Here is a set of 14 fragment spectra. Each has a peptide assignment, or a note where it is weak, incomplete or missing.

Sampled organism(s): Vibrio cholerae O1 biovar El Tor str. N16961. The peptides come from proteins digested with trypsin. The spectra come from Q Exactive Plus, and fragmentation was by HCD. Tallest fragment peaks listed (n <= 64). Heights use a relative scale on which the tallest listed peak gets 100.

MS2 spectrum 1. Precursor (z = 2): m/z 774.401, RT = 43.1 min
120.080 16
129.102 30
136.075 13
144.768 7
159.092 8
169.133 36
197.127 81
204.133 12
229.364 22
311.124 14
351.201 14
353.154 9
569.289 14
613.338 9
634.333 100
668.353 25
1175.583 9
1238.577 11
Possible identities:
* [+26.0157]-IGLGSDVM[+15.9949]VPWFGK 90%
Theoretical neutral mass: 1546.7854 Da; Precursor neutral mass: 1546.787 Da
Annotated peaks: 120.080: imm(F) | 129.102: y1-H2O | 159.092: imm(W) | 169.133: a2 | 197.127: b2 | 204.133: y2 | 351.201: y3 | 569.289: b6 | 634.333: y5 | 668.353: b7 | 1238.577: y11

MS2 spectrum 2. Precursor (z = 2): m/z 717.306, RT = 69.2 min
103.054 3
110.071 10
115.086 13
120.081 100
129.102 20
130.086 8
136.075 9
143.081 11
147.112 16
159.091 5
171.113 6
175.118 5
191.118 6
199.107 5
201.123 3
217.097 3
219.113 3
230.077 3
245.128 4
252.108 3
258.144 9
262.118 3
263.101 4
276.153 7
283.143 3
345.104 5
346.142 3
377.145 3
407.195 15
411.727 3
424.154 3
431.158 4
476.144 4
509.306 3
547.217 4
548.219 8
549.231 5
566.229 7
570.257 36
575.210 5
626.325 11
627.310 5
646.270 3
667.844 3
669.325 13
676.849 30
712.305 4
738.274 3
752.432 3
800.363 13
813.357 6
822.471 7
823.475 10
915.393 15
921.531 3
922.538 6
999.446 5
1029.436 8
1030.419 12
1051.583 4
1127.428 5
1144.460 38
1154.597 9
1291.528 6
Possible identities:
* AAFNN[+0.9840]DMVYMEK 80%
* AAFN[+0.9840]NDMVYMEK 20%
Precursor neutral mass: 1432.597 Da
Annotated peaks (top candidate): 115.086: a2 | 120.081: imm(F) | 129.102: y1-H2O | 130.086: y1-NH3 | 136.075: imm(Y) | 143.081: b2 | 147.112: y1 | 191.118: internal-AF-CO | 219.113: internal-AF | 230.077: internal-NN[+0.9840] | 258.144: y2-H2O | 262.118: internal-FN | 276.153: y2 | 345.104: internal-NN[+0.9840]D | 346.142: internal-DMV | 377.145: internal-FNN[+0.9840] | 407.195: y3 | 424.154: internal-YME | 476.144: internal-NN[+0.9840]DM | 570.257: y4 | 646.270: y10^2 | 669.325: y5 | 800.363: y6 | 915.393: y7 | 1030.419: y8 | 1127.428: y9-NH3 | 1144.460: y9 | 1291.528: y10

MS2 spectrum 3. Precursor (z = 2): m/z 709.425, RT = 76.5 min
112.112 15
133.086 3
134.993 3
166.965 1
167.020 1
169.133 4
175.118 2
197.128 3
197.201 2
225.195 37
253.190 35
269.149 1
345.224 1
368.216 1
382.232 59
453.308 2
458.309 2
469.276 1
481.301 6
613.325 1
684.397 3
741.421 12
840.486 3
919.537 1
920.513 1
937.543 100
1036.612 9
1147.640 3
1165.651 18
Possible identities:
* [+26.0157]-ILEVPVGPELLGR 80%
Precursor neutral mass: 1416.835 Da
Annotated peaks: 112.112: a1 | 169.133: internal-VP-CO | 175.118: y1 | 197.128: internal-VP | 225.195: a2 | 253.190: b2 | 345.224: y3 | 382.232: b3 | 453.308: a4 | 458.309: y4 | 469.276: y9^2 | 481.301: b4 | 684.397: y6 | 741.421: y7 | 840.486: y8 | 919.537: y9-H2O | 920.513: y9-NH3 | 937.543: y9 | 1036.612: y10 | 1147.640: y11-H2O | 1165.651: y11

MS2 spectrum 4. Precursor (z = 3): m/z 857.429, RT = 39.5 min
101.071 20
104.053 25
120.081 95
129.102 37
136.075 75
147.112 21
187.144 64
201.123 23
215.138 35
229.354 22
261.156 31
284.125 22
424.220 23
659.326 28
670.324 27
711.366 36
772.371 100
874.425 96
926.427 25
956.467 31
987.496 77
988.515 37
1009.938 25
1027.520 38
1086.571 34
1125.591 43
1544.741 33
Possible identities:
* TLLDESPSIAPN[+0.9840]GGMVIYSSIYNK 90%
Theoretical neutral mass: 2569.2622 Da; Precursor neutral mass: 2569.265 Da
Annotated peaks: 104.053: imm(M) | 129.102: y1-H2O | 136.075: imm(Y) | 147.112: y1 | 187.144: a2 | 201.123: internal-SI | 215.138: b2 | 261.156: y2 | 284.125: internal-APN[+0.9840] | 424.220: y3 | 659.326: b6 | 711.366: y6 | 772.371: y14^2 | 874.425: y7 | 956.467: y18^2 | 987.496: y8 | 1027.520: b10 | 1086.571: y9

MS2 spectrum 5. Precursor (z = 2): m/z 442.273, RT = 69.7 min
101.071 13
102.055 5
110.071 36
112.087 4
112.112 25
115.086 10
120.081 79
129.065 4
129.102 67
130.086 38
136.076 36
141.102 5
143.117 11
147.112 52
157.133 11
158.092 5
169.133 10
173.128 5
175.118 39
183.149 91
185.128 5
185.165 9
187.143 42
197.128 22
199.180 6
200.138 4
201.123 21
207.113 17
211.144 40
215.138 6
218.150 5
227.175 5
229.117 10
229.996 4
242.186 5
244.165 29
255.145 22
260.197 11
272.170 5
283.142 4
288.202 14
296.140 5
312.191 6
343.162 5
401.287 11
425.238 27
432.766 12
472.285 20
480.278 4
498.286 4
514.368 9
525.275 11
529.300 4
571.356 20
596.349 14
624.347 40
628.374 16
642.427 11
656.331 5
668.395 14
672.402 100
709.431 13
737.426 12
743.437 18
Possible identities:
* TLPVIDPK picked at isotope +1 98%
Theoretical neutral mass: 881.5222 Da; Precursor neutral mass: 882.531 Da (M+1 peak)
Annotated peaks: 129.102: y1-H2O | 130.086: y1-NH3 | 147.112: y1 | 187.143: a2 | 197.128: b2-H2O | 215.138: b2 | 244.165: y2 | 312.191: b3 | 425.238: internal-PVID | 432.766: parent-H2O^2 | 668.395: y6

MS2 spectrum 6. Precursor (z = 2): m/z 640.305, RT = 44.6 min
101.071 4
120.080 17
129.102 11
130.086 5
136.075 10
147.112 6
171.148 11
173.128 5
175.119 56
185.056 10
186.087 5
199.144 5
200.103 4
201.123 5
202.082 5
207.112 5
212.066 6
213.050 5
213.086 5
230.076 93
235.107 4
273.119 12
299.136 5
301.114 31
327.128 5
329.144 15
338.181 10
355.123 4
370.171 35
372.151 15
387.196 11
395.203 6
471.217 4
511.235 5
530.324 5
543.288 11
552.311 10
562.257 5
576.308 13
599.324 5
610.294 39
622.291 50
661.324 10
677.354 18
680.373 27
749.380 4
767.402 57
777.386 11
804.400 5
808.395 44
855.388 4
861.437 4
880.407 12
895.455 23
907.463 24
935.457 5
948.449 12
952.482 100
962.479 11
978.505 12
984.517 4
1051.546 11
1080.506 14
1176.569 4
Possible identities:
* DNAAVMTGSTVGR picked at isotope +1 90%
Theoretical neutral mass: 1277.6034 Da; Precursor neutral mass: 1278.595 Da (M+1 peak)
Annotated peaks: 175.119: y1 | 202.082: a2 | 212.066: b2-H2O | 213.050: b2-NH3 | 230.076: b2 | 273.119: a3 | 301.114: b3 | 355.123: b4-NH3 | 372.151: b4 | 471.217: b5 | 576.308: y6 | 677.354: y7 | 808.395: y8 | 907.463: y9 | 978.505: y10

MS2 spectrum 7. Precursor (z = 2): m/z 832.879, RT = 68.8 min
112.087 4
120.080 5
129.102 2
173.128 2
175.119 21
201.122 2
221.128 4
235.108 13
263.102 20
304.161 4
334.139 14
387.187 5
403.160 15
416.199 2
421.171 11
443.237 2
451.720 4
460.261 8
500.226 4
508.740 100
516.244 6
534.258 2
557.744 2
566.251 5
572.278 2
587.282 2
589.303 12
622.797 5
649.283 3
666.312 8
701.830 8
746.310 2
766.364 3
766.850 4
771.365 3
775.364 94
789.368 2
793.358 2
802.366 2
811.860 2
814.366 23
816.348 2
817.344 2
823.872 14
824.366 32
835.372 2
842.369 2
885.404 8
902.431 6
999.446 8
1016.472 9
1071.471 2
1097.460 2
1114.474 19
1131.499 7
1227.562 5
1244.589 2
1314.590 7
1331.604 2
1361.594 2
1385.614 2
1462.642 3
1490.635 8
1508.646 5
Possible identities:
* DFASIDNAP[+15.9949]EERER 75%
Precursor neutral mass: 1663.743 Da
Annotated peaks: 112.087: imm(R-NH3) | 120.080: imm(F) | 173.128: internal-SI-CO | 175.119: y1 | 201.122: internal-SI | 235.108: a2 | 263.102: b2 | 304.161: y2 | 334.139: b3 | 387.187: internal-ASID | 403.160: b4-H2O | 421.171: b4 | 443.237: y3-NH3 | 451.720: y7^2 | 460.261: y3 | 500.226: y8-NH3^2 | 508.740: y8^2 | 516.244: b5-H2O | 534.258: b5 | 557.744: y9-NH3^2 | 566.251: y9^2 | 572.278: y4-NH3 | 589.303: y4 | 622.797: y10^2 | 649.283: b6 | 666.312: y11^2 | 701.830: y12^2 | 766.364: y13-H2O^2 | 766.850: y13-NH3^2 | 775.364: y13^2 | 814.366: y6-NH3 | 816.348: b8-H2O | 817.344: b8-H2O isotope | 823.872: parent-H2O^2 | 824.366: parent-NH3^2 | 885.404: y7-NH3 | 902.431: y7 | 999.446: y8-NH3 | 1016.472: y8 | 1114.474: y9-NH3 | 1131.499: y9 | 1227.562: y10-NH3 | 1244.589: y10 | 1314.590: y11-NH3 | 1331.604: y11 | 1361.594: b12 | 1385.614: y12-NH3 | 1462.642: a13 | 1490.635: b13

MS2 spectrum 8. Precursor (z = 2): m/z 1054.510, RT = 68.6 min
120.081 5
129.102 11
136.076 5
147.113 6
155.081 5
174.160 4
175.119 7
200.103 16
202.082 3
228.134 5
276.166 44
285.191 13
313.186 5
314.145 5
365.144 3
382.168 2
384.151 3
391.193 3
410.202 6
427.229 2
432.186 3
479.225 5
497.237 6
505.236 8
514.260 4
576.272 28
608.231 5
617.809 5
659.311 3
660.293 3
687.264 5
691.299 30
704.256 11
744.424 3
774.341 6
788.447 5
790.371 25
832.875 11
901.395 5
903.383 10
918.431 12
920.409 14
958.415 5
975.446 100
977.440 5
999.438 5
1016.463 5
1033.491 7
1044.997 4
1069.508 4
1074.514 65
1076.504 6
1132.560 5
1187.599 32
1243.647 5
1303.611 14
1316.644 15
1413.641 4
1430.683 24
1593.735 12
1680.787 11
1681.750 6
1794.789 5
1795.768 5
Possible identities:
* AGAINSYNEIVGQVDANDTR picked at isotope +1 99%
Theoretical neutral mass: 2105.9978 Da; Precursor neutral mass: 2107.005 Da (M+1 peak)
Annotated peaks: 136.076: imm(Y) | 175.119: y1 | 200.103: b3 | 202.082: internal-NS | 228.134: internal-IN | 276.166: y2 | 285.191: a4 | 313.186: b4 | 365.144: internal-NSY | 391.193: y3 | 410.202: b5-NH3 | 427.229: b5 | 497.237: b6-NH3 | 505.236: y4 | 514.260: b6 | 576.272: y5 | 659.311: b7-H2O | 660.293: b7-NH3 | 691.299: y6 | 774.341: b8-NH3 | 790.371: y7 | 901.395: y8-NH3 | 903.383: b9-NH3 | 918.431: y8 | 920.409: b9 | 958.415: y9-NH3 | 975.446: y9 | 1016.463: b10-NH3 | 1033.491: b10 | 1044.997: parent-H2O^2 | 1074.514: y10 | 1132.560: b11 | 1187.599: y11 | 1316.644: y12 | 1430.683: y13 | 1593.735: y14 | 1680.787: y15

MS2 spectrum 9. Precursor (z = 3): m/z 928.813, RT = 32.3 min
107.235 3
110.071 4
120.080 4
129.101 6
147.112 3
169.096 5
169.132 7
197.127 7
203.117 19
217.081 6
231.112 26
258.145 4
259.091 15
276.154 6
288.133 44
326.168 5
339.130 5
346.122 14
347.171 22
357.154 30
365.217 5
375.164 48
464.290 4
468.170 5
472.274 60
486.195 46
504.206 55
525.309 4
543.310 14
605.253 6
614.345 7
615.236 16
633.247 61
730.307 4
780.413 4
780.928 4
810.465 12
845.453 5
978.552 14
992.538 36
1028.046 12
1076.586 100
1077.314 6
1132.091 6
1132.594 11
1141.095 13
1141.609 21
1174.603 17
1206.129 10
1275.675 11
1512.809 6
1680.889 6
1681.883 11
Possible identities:
* [+26.0157]-FGGSEEPAPVVEQRPAEPAPVAAPVEK 90%
Theoretical neutral mass: 2783.4130 Da; Precursor neutral mass: 2783.417 Da
Annotated peaks: 120.080: imm(F) | 129.101: y1-H2O | 147.112: y1 | 169.096: internal-PA | 169.132: internal-PV-CO | 197.127: internal-PV | 203.117: a2 | 217.081: internal-SE | 231.112: b2 | 258.145: y2-H2O | 259.091: internal-EE | 276.154: y2 | 288.133: b3 | 326.168: internal-PVE | 346.122: internal-SEE | 347.171: a4 | 357.154: b4-H2O | 365.217: internal-PAPV | 375.164: b4 | 472.274: y4 | 486.195: b5-H2O | 504.206: b5 | 543.310: y5 | 605.253: a6 | 614.345: y6 | 615.236: b6-H2O | 633.247: b6 | 810.465: y8 | 978.552: y10 | 992.538: y19^2 | 1076.586: y21^2 | 1132.091: y22-H2O^2 | 1132.594: y22-NH3^2 | 1275.675: y13

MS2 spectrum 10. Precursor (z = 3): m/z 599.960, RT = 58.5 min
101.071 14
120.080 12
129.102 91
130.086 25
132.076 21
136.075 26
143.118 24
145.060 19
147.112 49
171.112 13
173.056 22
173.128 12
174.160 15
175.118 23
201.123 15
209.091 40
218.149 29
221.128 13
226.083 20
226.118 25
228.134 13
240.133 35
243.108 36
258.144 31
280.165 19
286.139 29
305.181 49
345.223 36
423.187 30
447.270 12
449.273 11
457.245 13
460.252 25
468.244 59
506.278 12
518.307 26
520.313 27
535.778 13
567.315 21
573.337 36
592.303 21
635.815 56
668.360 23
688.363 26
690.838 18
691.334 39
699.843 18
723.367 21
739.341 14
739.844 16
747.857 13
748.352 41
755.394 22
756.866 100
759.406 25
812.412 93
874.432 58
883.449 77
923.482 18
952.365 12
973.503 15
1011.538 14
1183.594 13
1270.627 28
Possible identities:
* DGINQSGDKAGSTVYSAK 99%
Theoretical neutral mass: 1796.8541 Da; Precursor neutral mass: 1796.858 Da; Cleavage: one end was not made by the enzyme
Annotated peaks: 101.071: imm(Q) | 129.102: y1-H2O | 130.086: y1-NH3 | 136.075: imm(Y) | 143.118: internal-GI-CO | 145.060: a2 | 147.112: y1 | 171.112: internal-GI | 173.056: b2 | 201.123: y2-NH3 | 218.149: y2 | 228.134: internal-IN | 243.108: internal-NQ | 258.144: a3 | 286.139: b3 | 305.181: y3 | 468.244: y4 | 506.278: y10^2 | 567.315: y5 | 592.303: y12^2 | 635.815: y13^2 | 668.360: y6 | 690.838: y14-H2O^2 | 691.334: y14-NH3^2 | 699.843: y14^2 | 747.857: y15-H2O^2 | 748.352: y15-NH3^2 | 755.394: y7 | 756.866: y15^2 | 812.412: y8 | 883.449: y9 | 1011.538: y10 | 1183.594: y12 | 1270.627: y13

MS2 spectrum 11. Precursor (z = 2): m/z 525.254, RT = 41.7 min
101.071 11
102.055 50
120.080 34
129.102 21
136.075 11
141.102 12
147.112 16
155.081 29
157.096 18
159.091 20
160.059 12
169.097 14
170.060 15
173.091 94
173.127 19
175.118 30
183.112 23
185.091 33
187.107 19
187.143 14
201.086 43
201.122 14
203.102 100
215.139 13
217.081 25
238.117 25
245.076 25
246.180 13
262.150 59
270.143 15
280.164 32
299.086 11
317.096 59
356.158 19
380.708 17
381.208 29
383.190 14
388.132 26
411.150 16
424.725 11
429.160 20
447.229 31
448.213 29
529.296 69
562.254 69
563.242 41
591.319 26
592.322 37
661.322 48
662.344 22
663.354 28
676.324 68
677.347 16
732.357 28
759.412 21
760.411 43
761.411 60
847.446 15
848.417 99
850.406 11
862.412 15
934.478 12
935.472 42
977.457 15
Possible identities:
* AEGDFPGVEK picked at isotope +1 65%
Precursor neutral mass: 1048.493 Da (M+1 peak)
Annotated peaks: 102.055: imm(E) | 120.080: imm(F) | 129.102: y1-H2O | 147.112: y1 | 173.091: a2 | 201.086: b2 | 529.296: y5 | 848.417: y8 | 977.457: y9

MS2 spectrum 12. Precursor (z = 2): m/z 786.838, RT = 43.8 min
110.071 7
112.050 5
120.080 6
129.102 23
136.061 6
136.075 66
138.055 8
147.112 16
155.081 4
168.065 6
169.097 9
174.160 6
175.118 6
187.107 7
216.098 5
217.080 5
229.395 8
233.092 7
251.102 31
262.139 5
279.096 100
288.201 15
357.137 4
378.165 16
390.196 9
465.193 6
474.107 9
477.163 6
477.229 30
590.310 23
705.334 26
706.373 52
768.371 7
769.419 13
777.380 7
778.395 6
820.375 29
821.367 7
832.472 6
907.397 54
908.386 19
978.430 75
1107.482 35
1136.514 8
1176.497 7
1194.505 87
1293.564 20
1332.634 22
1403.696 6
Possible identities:
* YDVSEASDDLSQDK picked at isotope +1 99%
Theoretical neutral mass: 1570.6635 Da; Precursor neutral mass: 1571.661 Da (M+1 peak)
Annotated peaks: 129.102: y1-H2O | 136.075: imm(Y) | 147.112: y1 | 169.097: internal-VS-H2O | 187.107: internal-VS | 216.098: internal-SQ | 217.080: internal-SE | 251.102: a2 | 262.139: y2 | 279.096: b2 | 378.165: b3 | 390.196: y3 | 465.193: b4 | 477.229: y4 | 590.310: y5 | 705.334: y6 | 907.397: y8 | 978.430: y9 | 1107.482: y10 | 1176.497: y11-H2O | 1194.505: y11 | 1293.564: y12

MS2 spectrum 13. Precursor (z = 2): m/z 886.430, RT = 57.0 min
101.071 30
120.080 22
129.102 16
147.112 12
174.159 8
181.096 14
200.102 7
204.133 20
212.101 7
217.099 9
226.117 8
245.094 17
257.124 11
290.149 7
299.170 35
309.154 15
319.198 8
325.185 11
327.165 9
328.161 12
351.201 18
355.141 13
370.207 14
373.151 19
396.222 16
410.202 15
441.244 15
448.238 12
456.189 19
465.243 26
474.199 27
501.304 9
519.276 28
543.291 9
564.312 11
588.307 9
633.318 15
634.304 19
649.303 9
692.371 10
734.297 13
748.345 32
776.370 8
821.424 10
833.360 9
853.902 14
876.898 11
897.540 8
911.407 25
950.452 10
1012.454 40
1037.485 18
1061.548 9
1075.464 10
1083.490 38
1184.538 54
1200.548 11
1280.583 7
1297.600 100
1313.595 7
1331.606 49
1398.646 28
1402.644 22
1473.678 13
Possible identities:
* LGQAAFTATYN[+0.9840]NAETAK 55%
* LGQAAFTATYNN[+0.9840]AETAK 45%
Precursor neutral mass: 1770.845 Da
Annotated peaks (top candidate): 101.071: imm(Q) | 120.080: imm(F) | 129.102: y1-H2O | 147.112: y1 | 257.124: internal-GQA | 290.149: internal-AAF | 299.170: b3 | 319.198: y3 | 328.161: internal-GQAA | 370.207: b4 | 441.244: b5 | 448.238: y4 | 519.276: y5 | 588.307: b6 | 633.318: y6 | 748.345: y7 | 911.407: y8 | 1012.454: y9 | 1083.490: y10 | 1184.538: y11 | 1313.595: y12-H2O | 1331.606: y12 | 1402.644: y13 | 1473.678: y14

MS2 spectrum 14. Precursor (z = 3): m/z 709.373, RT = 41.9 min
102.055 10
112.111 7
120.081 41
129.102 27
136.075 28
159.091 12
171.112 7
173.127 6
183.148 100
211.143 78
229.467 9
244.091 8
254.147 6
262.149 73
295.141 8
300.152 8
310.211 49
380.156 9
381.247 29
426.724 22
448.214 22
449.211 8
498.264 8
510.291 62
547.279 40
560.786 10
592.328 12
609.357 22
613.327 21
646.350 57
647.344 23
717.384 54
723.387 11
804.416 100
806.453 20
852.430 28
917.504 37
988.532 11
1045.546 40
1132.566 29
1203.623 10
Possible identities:
* [+26.0157]-AIVAEVNEAASGALSAVVADSR 90%
Theoretical neutral mass: 2125.1015 Da; Precursor neutral mass: 2125.097 Da
Annotated peaks: 102.055: imm(E) | 171.112: internal-VA | 183.148: a2 | 211.143: b2 | 244.091: internal-NE | 262.149: y2 | 300.152: internal-VAE | 310.211: b3 | 381.247: b4 | 448.214: y4 | 510.291: b5 | 547.279: y5 | 609.357: b6 | 646.350: y6 | 717.384: y7 | 804.416: y8 | 917.504: y9 | 988.532: y10 | 1045.546: y11 | 1203.623: y13